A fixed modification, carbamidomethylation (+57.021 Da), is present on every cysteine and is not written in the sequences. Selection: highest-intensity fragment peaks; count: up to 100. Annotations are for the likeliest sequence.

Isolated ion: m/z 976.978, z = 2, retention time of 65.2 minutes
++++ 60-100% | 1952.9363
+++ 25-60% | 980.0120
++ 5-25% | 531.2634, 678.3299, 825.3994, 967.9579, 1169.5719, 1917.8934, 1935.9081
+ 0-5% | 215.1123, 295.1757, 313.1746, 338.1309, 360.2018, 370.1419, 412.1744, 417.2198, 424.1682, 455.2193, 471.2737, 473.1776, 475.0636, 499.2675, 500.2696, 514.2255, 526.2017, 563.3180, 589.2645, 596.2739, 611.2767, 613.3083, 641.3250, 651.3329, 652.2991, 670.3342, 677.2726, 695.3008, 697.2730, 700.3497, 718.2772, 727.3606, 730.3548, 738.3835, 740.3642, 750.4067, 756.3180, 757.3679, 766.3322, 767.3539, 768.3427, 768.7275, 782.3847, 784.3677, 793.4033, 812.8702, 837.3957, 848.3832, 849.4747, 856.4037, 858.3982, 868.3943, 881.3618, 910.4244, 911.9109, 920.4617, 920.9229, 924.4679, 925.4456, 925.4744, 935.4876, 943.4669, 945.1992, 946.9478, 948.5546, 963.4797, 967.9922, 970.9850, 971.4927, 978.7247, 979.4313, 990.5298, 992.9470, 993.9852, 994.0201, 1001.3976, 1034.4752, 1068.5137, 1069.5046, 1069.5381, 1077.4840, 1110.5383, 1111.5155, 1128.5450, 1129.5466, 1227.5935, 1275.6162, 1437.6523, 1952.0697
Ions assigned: 360.2018 is y3 +ANR; 417.2198 is y4 +G; 531.2634 is y5 +N; 678.3299 is y6 +F; 825.3994 is y7 +F; 924.4679 is y8 +V; 1068.5137 is y10 +GS; 1169.5719 is y11 +T; 856.4037 is y16^2; 499.2675 is b4; 613.3083 is b5 +N; 727.3606 is b6 +N; 784.3677 is b7 +G; 1128.5450 is b11; 1275.6162 is b12 +F; 1437.6523 is y14-NH3; 911.9109 is y17-NH3^2; 295.1757 is b3-H2O; 596.2739 is b5-NH3; 767.3539 is b7-NH3; 868.3943 is b8-NH3; 1110.5383 is b11-H2O; 1111.5155 is b11-NH3; 471.2737 is a4; 967.9579 is prec-H2O^2; 1952.9363 is prec
Interpretation: IQAWNNGTGSVFFNGANR, probability 0.99
Elemental formula: C86H125N27O26; Theoretical neutral mass: 1951.9289 Da; Share of listed intensity explained: 53%; Backbone bonds with an ion: 12 of 17; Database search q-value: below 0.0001; Species: Flavobacterium johnsoniae

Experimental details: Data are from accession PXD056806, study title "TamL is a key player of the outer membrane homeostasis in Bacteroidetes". The sample analysed here came from Flavobacterium johnsoniae. Recorded for this sample: medium: CYE medium. The digestion used trypsin. Analysis was carried out on timsTOF Pro.